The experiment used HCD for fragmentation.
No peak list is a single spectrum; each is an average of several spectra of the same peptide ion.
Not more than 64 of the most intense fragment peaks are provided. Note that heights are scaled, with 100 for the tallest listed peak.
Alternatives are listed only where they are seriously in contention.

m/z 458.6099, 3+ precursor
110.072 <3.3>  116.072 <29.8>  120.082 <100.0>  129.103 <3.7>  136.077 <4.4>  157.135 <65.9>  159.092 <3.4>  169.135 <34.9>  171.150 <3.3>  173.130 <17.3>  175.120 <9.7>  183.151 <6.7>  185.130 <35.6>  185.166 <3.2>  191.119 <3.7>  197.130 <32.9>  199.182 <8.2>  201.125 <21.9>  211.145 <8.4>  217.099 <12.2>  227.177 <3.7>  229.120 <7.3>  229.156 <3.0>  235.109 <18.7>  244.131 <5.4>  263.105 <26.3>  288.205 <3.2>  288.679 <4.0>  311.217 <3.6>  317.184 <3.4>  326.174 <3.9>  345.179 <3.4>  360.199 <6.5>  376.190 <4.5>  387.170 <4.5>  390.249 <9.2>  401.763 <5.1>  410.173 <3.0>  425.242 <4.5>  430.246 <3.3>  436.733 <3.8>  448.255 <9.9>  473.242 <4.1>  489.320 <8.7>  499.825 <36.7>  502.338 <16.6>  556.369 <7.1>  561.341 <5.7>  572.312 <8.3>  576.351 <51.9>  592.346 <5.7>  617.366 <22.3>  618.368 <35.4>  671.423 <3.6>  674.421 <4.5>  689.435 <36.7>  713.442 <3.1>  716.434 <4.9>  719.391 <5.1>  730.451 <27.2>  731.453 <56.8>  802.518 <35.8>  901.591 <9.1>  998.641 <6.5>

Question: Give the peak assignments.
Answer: 120.082 [imm F]; 129.103 [y1-H2O]; 235.109 [a2]; 263.105 [b2]; 288.679 [y5²⁺]; 326.174 [internal-DLP]; 376.190 [b3]; 390.249 [y3]; 401.763 [y7²⁺]; 425.242 [internal-DLPV]; 430.246 [internal-SVSR]; 473.242 [b4]; 489.320 [y4]; 499.825 [y9²⁺]; 556.369 [y10²⁺]; 572.312 [b5]; 576.351 [y5]; 671.423 [y6-H2O]; 689.435 [y6]; 802.518 [y7]; 901.591 [y8]; 998.641 [y9]

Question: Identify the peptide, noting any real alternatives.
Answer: FDLPVLLSVSRK
Chance of being right: 0.99
Close rivals: none close

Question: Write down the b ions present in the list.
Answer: b2, b3, b4 and b5.